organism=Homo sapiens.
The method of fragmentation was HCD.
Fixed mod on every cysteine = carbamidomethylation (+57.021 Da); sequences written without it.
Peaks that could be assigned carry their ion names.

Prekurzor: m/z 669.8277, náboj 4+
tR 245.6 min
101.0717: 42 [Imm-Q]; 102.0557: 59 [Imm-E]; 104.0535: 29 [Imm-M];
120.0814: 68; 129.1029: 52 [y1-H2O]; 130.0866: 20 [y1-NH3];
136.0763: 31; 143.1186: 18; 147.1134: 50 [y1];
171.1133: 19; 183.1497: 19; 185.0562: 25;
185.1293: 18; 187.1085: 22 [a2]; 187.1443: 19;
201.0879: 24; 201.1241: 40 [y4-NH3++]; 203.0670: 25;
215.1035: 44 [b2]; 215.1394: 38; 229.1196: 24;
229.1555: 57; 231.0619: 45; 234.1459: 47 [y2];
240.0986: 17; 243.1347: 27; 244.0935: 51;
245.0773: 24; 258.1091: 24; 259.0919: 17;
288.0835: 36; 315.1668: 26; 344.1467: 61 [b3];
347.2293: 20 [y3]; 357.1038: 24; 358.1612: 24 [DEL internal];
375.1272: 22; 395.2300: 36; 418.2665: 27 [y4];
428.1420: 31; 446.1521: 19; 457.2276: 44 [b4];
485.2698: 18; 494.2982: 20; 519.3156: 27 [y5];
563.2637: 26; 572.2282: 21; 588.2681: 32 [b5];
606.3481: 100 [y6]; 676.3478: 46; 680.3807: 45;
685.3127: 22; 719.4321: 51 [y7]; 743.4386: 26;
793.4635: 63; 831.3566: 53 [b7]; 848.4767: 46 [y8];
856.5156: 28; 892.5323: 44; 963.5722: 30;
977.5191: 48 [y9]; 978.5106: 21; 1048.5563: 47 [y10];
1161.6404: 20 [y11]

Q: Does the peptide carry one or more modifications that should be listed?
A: Nope.

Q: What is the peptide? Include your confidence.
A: VDELMQDIADQQELAEEISTAISK
Conf.: 0.99

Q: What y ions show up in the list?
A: y1, y2, y3, y4, y5, y6, y7, y8, y9, y10 and y11.

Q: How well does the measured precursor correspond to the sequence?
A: The computed m/z is 669.8285; the error is therefore -1.1 ppm.